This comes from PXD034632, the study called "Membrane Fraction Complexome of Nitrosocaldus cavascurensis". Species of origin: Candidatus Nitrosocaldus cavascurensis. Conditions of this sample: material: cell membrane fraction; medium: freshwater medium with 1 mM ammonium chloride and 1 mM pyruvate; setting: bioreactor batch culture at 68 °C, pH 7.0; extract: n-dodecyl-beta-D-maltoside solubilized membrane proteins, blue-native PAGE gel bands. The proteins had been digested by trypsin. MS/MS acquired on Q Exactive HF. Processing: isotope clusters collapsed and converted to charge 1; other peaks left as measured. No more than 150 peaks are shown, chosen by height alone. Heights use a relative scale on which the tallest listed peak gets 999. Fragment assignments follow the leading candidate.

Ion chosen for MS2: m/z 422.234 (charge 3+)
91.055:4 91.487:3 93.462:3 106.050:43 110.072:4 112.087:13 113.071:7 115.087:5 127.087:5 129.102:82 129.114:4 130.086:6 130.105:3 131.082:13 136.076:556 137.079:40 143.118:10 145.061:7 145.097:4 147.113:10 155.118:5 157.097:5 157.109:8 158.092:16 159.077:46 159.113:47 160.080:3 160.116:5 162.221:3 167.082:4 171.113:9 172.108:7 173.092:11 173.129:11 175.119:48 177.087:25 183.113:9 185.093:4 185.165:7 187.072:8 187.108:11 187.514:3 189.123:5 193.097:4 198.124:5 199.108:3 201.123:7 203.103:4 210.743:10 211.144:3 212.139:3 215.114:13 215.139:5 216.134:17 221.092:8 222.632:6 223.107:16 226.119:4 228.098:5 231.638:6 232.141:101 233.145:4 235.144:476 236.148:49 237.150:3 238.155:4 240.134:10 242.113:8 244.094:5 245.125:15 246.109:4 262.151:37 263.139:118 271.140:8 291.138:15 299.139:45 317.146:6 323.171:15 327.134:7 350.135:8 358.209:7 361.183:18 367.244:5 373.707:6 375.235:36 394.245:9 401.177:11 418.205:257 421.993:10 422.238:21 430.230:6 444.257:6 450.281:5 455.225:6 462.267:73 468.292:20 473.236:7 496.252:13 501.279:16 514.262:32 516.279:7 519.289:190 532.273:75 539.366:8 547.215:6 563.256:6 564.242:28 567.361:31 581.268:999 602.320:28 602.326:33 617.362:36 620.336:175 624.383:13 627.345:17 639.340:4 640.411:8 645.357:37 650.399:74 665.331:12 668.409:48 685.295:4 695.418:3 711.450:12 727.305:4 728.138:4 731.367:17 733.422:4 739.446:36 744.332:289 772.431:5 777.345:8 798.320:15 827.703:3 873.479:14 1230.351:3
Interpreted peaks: 112.09 = immonium R-NH3 | 129.11 = immonium R | 157.11 = y1-H2O | 158.09 = y1-NH3 | 175.12 = y1 | 198.12 = b2-H2O | 199.11 = b2-NH3 | 216.13 = b2 | 222.63 = y4-H2O^2 | 231.64 = y4^2 | 245.13 = y2-NH3 | 262.15 = y2 | 358.21 = y3-NH3 | 373.71 = b8^2 | 375.24 = y3 | 444.26 = y4-H2O | 462.27 = y4 | 501.28 = y5-H2O | 514.26 = b6-H2O | 516.28 = y11-H2O^2 | 519.29 = y5 | 532.27 = b6 | 602.33 = y6-H2O | 617.36 = a7 | 620.34 = y6 | 627.35 = b7-H2O | 645.36 = b7 | 733.42 = y7 | 772.43 = y8-H2O | 873.48 = y9-H2O
Leading candidate: SKGTTGITGSLSR (prob. 99%)
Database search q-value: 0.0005
Source protein: Putative Copper resistance D domain protein (NCAV_1576, A0A2K5ASY5)
Residues: 399-411
Precursor neutral mass: 1263.680 Da
Residues the ladder does not order: S1-K2, G3-G6